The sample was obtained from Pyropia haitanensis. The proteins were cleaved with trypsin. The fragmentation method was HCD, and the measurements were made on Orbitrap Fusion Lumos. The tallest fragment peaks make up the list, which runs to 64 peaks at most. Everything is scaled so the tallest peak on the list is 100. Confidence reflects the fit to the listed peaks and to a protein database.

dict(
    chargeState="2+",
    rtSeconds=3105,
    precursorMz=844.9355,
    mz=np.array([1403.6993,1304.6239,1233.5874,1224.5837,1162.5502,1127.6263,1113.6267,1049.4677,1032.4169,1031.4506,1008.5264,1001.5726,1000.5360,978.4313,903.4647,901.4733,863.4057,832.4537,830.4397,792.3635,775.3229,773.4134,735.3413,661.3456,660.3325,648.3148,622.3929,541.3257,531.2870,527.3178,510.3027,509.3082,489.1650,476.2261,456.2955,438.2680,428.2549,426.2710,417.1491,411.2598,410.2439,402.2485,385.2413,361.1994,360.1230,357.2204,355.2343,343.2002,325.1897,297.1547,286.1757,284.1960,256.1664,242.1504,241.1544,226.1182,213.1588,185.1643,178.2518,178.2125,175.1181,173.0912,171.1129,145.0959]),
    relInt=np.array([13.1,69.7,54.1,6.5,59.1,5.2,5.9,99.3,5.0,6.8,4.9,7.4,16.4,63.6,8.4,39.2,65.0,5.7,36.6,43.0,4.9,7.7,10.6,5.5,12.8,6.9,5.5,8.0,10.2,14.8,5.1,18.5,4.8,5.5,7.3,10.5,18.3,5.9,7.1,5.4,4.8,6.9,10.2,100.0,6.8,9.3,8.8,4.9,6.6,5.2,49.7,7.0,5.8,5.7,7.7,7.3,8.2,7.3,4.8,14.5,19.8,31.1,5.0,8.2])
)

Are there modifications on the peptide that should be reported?
The answer is no.

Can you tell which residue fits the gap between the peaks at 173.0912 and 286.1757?
Here the gap is 113.0845, a match for leucine or isoleucine (L/I) with its residue mass of 113.0841.

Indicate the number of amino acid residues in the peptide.
Its length is 17 residues.

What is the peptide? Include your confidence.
{"TALVAALADAGSTADWR": "99%"}

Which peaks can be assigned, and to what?
145.0959 → a2
171.1129 → VA internal
173.0912 → b2
175.1181 → y1
185.1643 → LV-CO internal
213.1588 → LV internal
242.1504 → VAA internal
256.1664 → AAL internal
284.1960 → ALV internal
286.1757 → b3
355.2343 → ALVA internal
361.1994 → y2
385.2413 → b4
438.2680 → b5-H2O
476.2261 → y3
509.3082 → b6-H2O
527.3178 → b6
622.3929 → b7-H2O
648.3148 → y5
735.3413 → y6
792.3635 → y7
863.4057 → y8
978.4313 → y9
1031.4506 → y10-H2O
1049.4677 → y10
1162.5502 → y11
1233.5874 → y12
1304.6239 → y13
1403.6993 → y14

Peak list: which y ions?
y1, y2, y3, y5, y6, y7, y8, y9, y10, y11, y12, y13 and y14.

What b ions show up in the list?
b2, b3, b4 and b6.

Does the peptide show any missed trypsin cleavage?
No.